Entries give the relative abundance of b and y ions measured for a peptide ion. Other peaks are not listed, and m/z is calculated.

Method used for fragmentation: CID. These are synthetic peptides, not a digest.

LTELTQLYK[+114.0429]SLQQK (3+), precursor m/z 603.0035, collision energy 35
215.139 40 b2
258.661 10 y4++
275.171 10 y2
344.182 20 b3
403.230 20 y3
423.246 50 y6++
457.266 20 b4
504.777 60 y7++
516.314 20 y4
561.319 20 y8++
625.349 30 y9++
675.872 180 y10++
686.372 10 b6
732.414 190 y11++
796.936 999 y12++
799.456 20 b7
830.949 10 b13++
845.484 30 y6
847.460 280 y13++
1008.547 20 y7

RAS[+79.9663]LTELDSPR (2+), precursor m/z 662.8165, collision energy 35
228.146 140 b2
272.172 80 y2
294.161 20 y5++
305.141 20 b5++
358.682 10 y6++
359.204 999 y3
395.144 20 b3
409.206 20 y7++
426.205 20 b7++
474.231 90 y4
483.718 20 b8++
508.228 40 b4
527.234 30 b9++
549.247 40 y9++
575.761 180 b10++
584.766 40 y10++
587.315 240 y5
609.276 80 b5
716.357 70 y6
738.318 90 b6
817.405 160 y7
851.402 80 b7
930.489 240 y8
966.429 460 b8
1053.461 40 b9
1097.487 140 y9
1150.514 10 b10

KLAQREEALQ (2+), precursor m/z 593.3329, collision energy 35
242.186 30 b2
260.160 80 y2
313.223 20 b3
331.198 20 y3
428.238 60 b7++
437.225 10 y7++
441.282 30 b4
460.240 10 y4
463.756 140 b8++
520.298 999 b9++
529.285 100 y9++
597.383 20 b5
726.426 70 b6
745.384 70 y6
855.468 180 b7
873.442 70 y7
926.505 230 b8
944.480 400 y8
1039.589 539 b9
1057.564 280 y9

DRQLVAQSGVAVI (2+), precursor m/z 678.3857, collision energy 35
231.170 20 y2
302.207 10 y3
513.278 50 b4
527.786 30 b10++
545.329 30 y6
563.304 260 b11++
612.346 110 b5
612.838 999 b12++
744.425 90 y8
811.442 60 b7
843.493 10 y9
898.474 20 b8
1054.564 90 b10
1125.601 90 b11